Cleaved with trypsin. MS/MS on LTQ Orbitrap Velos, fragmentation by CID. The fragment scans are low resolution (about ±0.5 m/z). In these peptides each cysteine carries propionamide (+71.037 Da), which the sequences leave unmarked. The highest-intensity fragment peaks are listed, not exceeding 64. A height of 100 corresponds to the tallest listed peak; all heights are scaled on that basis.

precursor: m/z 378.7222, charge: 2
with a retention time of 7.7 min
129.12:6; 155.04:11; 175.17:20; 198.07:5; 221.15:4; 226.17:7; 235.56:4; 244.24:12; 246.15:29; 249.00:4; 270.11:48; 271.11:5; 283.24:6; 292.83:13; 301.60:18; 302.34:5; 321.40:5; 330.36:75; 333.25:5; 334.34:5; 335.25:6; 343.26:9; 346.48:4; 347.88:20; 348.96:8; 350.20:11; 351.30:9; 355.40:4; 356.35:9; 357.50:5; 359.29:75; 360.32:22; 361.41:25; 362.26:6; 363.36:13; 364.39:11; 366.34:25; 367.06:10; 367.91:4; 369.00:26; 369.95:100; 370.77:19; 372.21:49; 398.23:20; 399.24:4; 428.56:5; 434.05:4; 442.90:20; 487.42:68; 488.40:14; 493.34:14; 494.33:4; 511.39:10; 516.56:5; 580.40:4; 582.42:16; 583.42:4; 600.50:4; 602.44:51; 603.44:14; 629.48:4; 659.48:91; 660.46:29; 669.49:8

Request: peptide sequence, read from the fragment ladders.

Precursor: m/z 378.7222; charge: 2+; neutral mass: 755.430 Da.

y ions, from the C-terminus, starting at water plus a proton (19.018):
y1 175.17: +156.15 = R
y2 246.15: +70.98 = A
y3 359.29: +113.14 = L/I
y4 487.42: +128.13 = K/Q
y5 602.44: +115.02 = D
y6 659.48: +57.04 = G
From the final y ion to the whole peptide (MH+): 96.96 = P

Reading the b ions from the N-terminus, with a proton (1.007) as the start:
b2 155.04: +154.03 = a gap that could be G + P
b3 270.11: +115.07 = D
b4 398.23: +128.12 = K/Q
b5 511.39: +113.16 = L/I
b6 582.42: +71.03 = A
From the last b ion to the whole peptide (MH+, less water): 156.01 = R

Match: PGDKLAR, calculated mass 755.429 Da. The masses do not tell L from I or K from Q, so that choice is not read from the ladders.

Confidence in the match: confident
Peak assignments: 155.04 -> b2; 175.17 -> y1; 244.24 -> y4++; 246.15 -> y2; 270.11 -> b3; 330.36 -> y6++; 359.29 -> y3; 360.32 -> y3 isotope; 369.95 -> p-H2O++; 398.23 -> b4; 399.24 -> b4 isotope; 487.42 -> y4; 488.40 -> y4 isotope; 493.34 -> b5-H2O; 511.39 -> b5; 582.42 -> b6; 583.42 -> b6 isotope; 602.44 -> y5; 603.44 -> y5 isotope; 659.48 -> y6; 660.46 -> y6 isotope